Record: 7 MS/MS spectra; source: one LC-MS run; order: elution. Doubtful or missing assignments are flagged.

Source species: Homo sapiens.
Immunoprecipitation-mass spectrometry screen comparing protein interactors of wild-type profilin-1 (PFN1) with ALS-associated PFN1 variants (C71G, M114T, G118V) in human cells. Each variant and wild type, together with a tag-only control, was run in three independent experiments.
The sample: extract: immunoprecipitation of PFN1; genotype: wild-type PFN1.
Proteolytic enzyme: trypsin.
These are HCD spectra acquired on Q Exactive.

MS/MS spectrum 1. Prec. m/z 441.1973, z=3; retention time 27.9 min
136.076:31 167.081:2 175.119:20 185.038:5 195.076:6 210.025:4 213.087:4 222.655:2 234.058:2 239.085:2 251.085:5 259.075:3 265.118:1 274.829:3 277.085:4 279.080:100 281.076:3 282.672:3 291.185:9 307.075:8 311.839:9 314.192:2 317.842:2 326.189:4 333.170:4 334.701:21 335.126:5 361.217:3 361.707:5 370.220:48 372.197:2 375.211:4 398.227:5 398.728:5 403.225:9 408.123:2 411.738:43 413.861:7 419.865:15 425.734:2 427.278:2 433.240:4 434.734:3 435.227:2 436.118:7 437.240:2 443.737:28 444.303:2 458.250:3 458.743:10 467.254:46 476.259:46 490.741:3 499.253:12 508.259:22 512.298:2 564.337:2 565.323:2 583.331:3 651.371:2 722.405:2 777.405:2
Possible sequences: {"C[+39.9949]YEM[+15.9949]ASHLRR": "leaning"}
Neutral mass: 1320.570 Da
Ions assigned: 175.12 y1, 444.30 y3, 222.66 y3 2+, 291.19 y4 2+, 334.70 y5 2+, 370.22 y6 2+, 443.74 y7 2+, 508.26 y8 2+, 307.08 b2, 436.12 b3, 314.19 y2-NH3, 427.28 y3-NH3, 564.34 y4-NH3, 282.67 y4-NH3 2+, 651.37 y5-NH3, 326.19 y5-NH3 2+, 722.41 y6-NH3, 361.22 y6-H2O 2+, 361.71 y6-NH3 2+, 411.74 y7-CH4SO 2+, 434.73 y7-H2O 2+, 435.23 y7-NH3 2+, 476.26 y8-CH4SO 2+, 499.25 y8-H2O 2+, 279.08 a2, 408.12 a3, 419.87 precursor-CH4SO 3+, 259.08 internal-EM[+15.9949]-H2O, 277.09 internal-EM[+15.9949], 136.08 Imm-Y

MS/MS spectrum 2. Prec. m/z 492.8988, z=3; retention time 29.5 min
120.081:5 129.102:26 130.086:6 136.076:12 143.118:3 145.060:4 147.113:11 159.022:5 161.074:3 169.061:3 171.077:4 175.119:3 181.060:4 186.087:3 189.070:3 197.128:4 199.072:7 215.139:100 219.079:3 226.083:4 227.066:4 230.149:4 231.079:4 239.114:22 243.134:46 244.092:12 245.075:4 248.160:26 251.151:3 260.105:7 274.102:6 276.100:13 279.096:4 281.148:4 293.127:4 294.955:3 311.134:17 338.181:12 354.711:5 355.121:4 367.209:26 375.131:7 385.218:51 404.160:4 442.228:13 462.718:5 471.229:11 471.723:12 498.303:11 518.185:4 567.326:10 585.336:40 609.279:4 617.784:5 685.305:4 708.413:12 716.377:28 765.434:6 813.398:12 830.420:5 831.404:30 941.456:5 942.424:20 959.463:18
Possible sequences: {"LESGMQN[+0.9840]MSIHTK": "leaning", "LESGMQ[+0.9840]NMSIHTK": "doubtful"}
Positional isomers that this scan does not fully resolve.
Source protein: Keratin, type II cytoskeletal 8 (KRT8, P05787)
Neutral mass: 1475.675 Da
Ions assigned (top candidate): 147.11 y1, 248.16 y2, 385.22 y3, 498.30 y4, 585.34 y5, 716.38 y6, 831.40 y7, 959.46 y8, 617.78 y11 2+, 243.13 b2, 129.10 y1-H2O, 130.09 y1-NH3, 230.15 y2-H2O, 367.21 y3-H2O, 567.33 y5-H2O, 813.40 y7-H2O, 941.46 y8-H2O, 471.23 y8-H2O 2+, 471.72 y8-NH3 2+, 215.14 a2, 145.06 internal-SG, 161.07 internal-GM-CO, 189.07 internal-GM, 219.08 internal-MS, 239.11 internal-HT, 244.09 internal-QN[+0.9840], 251.15 internal-IH, 260.11 internal-MQ, 274.10 internal-ESG, 276.10 internal-SGM, 338.18 internal-SIH, 375.13 internal-MQN[+0.9840], 404.16 internal-SGMQ

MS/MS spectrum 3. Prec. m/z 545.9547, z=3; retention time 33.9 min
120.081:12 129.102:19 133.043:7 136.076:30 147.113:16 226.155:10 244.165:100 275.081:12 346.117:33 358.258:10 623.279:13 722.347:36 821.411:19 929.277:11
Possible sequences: {"IQ[+0.9840]DHQVVINC[+57.0215]AIPK": "tentative", "IQDHQ[+0.9840]VVINC[+57.0215]AIPK": "tentative"}
Positional isomers that this scan does not fully resolve.
Source protein: Protein enabled homolog (ENAH, Q8N8S7)
Neutral mass: 1634.842 Da
Ions assigned (top candidate): 147.11 y1, 244.17 y2, 623.28 b5, 722.35 b6, 821.41 b7, 129.10 y1-H2O, 226.16 y2-H2O, 275.08 internal-NC[+57.0215], 346.12 internal-NC[+57.0215]A, 133.04 Imm-C(cam)

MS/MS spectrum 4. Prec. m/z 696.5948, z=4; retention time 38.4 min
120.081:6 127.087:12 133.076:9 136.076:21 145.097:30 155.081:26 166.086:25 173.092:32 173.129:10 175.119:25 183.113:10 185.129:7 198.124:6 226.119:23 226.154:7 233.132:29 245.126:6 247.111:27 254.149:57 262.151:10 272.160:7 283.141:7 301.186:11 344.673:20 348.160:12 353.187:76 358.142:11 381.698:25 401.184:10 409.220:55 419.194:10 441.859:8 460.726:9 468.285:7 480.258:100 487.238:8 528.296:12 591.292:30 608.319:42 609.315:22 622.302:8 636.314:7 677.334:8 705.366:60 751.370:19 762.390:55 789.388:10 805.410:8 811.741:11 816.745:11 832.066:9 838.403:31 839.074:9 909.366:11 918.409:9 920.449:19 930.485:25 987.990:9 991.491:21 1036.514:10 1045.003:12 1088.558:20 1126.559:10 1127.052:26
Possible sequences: {"ATVM[+15.9949]LYDDGNKRW[+15.9949]LPAGTGPQAFSR": "leaning"}
Neutral mass: 2782.350 Da
Ions assigned: 175.12 y1, 262.15 y2, 409.22 y3, 480.26 y4, 608.32 y5, 705.37 y6, 353.19 y6 2+, 762.39 y7, 381.70 y7 2+, 920.45 y9, 460.73 y9 2+, 991.49 y10, 1088.56 y11, 1045.00 y19 2+, 1126.56 y20 2+, 751.37 y20 3+, 173.09 b2, 272.16 b3, 419.19 b4, 245.13 y2-NH3, 591.29 y5-NH3, 344.67 y6-NH3 2+, 487.24 y10-H2O 2+, 1036.51 y19-NH3 2+, 155.08 b2-H2O, 254.15 b3-H2O, 401.18 b4-H2O, 468.29 b5-CH4SO, 677.33 b6-H2O, 145.10 a2, 198.12 internal-PQ-CO, 226.12 internal-PQ, 247.11 internal-VM[+15.9949], 283.14 internal-GPQ, 348.16 internal-TVM[+15.9949], 120.08 Imm-F, 136.08 Imm-Y, 1127.05 y20 2+ 13C

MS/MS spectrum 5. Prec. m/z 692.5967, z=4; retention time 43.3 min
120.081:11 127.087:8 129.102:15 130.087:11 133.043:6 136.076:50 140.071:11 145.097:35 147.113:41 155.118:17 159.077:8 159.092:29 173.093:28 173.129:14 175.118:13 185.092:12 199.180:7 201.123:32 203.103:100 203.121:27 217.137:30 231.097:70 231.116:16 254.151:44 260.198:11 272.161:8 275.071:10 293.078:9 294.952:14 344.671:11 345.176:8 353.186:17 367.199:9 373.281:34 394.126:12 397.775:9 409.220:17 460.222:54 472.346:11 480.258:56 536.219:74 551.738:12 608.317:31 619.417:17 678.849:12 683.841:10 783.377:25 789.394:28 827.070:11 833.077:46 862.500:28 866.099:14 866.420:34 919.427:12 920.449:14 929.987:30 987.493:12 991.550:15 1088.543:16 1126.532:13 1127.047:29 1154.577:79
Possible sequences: {"ATVMLYDDGNKRW[+15.9949]LPAGTGPQAFSR": "tentative"}
Neutral mass: 2766.358 Da
Ions assigned: 175.12 y1, 409.22 y3, 480.26 y4, 608.32 y5, 353.19 y6 2+, 920.45 y9, 1088.54 y11, 929.99 y17 2+, 987.49 y18 2+, 1126.53 y20 2+, 173.09 b2, 272.16 b3, 344.67 y6-NH3 2+, 254.15 b3-H2O, 145.10 a2, 394.13 internal-YDD, 120.08 Imm-F, 136.08 Imm-Y, 159.09 Imm-W

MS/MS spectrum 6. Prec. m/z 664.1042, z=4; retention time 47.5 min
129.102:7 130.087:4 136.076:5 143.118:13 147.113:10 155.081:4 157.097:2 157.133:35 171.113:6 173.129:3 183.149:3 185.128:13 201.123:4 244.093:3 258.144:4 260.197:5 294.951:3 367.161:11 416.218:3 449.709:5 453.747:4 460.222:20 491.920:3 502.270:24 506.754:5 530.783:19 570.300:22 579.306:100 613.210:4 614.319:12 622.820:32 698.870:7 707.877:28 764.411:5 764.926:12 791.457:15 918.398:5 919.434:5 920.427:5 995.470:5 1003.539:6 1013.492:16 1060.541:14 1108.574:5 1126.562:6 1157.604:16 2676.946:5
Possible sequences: {"AIGSSPLGSGEGLLGLSPGPN[+0.9840]GHSHLLK": "fairly confident"}
Cleavages seen: 13 of 27
Source protein: Ribonucleoprotein PTB-binding 1 (RAVER1, Q8IY67)
Neutral mass: 2652.388 Da
Ions assigned: 147.11 y1, 260.20 y2, 791.46 y7, 453.75 y8 2+, 1003.54 y9, 502.27 y9 2+, 1060.54 y10, 530.78 y10 2+, 1157.60 y11, 579.31 y11 2+, 622.82 y12 2+, 707.88 y14 2+, 764.41 y15 2+, 185.13 b2, 416.22 b5, 1013.49 b12, 1126.56 b13, 129.10 y1-H2O, 130.09 y1-NH3, 570.30 y11-H2O 2+, 614.32 y12-NH3 2+, 698.87 y14-H2O 2+, 995.47 b12-H2O, 1108.57 b13-H2O, 157.13 a2, 143.12 internal-IG-CO, 155.08 internal-PG, 171.11 internal-IG, 173.13 internal-LS-CO, 201.12 internal-LS, 244.09 internal-GEG, 258.14 internal-IGS, 367.16 internal-PGPN[+0.9840]

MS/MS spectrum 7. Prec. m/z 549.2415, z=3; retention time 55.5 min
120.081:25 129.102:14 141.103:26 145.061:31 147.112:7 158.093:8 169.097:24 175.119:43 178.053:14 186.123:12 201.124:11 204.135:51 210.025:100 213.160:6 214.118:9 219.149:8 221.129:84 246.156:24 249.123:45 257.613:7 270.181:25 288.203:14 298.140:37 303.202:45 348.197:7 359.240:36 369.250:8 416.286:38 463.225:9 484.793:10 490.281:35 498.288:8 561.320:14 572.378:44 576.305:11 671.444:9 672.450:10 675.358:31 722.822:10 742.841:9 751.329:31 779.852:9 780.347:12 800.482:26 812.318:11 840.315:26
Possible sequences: {"SGGGGLMEEMNAMLAR, carrying a sodium ion in place of a proton (+21.982 Da) at an undetermined site": "fairly confident"}
Source protein: Vasodilator-stimulated phosphoprotein (VASP, P50552)
Neutral mass: 1644.703 Da
Ions assigned: 175.12 y1, 246.16 y2, 359.24 y3, 490.28 y4, 561.32 y5, 675.36 y6, 722.82 y13 2+, 751.33 y14 2+, 779.85 y15 2+, 145.06 b2, 840.32 b9, 158.09 y1-NH3, 812.32 a9, 780.35 y15 2+ 13C